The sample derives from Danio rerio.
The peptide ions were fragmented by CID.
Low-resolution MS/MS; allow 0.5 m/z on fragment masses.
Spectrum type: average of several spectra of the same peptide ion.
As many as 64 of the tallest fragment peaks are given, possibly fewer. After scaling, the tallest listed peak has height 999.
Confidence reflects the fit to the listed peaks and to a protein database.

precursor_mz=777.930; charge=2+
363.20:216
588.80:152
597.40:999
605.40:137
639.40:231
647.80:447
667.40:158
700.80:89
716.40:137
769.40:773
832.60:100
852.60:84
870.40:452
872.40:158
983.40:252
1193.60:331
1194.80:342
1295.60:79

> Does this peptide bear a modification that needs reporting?
None to report.

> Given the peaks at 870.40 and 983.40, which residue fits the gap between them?
Delta = 113.00; match: leucine or isoleucine (L/I) (residue mass 113.08).

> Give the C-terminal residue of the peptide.
Lysine [K].

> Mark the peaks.
363.20 -> y3 | 597.40 -> y10 2+ | 605.40 -> y5 | 647.80 -> y11 2+ | 667.40 -> b6-H2O | 716.40 -> y6-NH3 | 870.40 -> y7 | 983.40 -> y8 | 1193.60 -> y10

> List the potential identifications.
IFTPLLHQIESEK
P(correct): 99%

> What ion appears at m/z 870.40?
The signal at m/z 870.40 corresponds to y7, namely the last 7 residues (HQIESEK), charge 1+.

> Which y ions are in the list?
y3, y5, y7, y8, y10 and y11.

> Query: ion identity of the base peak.
The signal at m/z 597.40 is annotated y10 2+: the last 10 residues (PLLHQIESEK), charge 2+.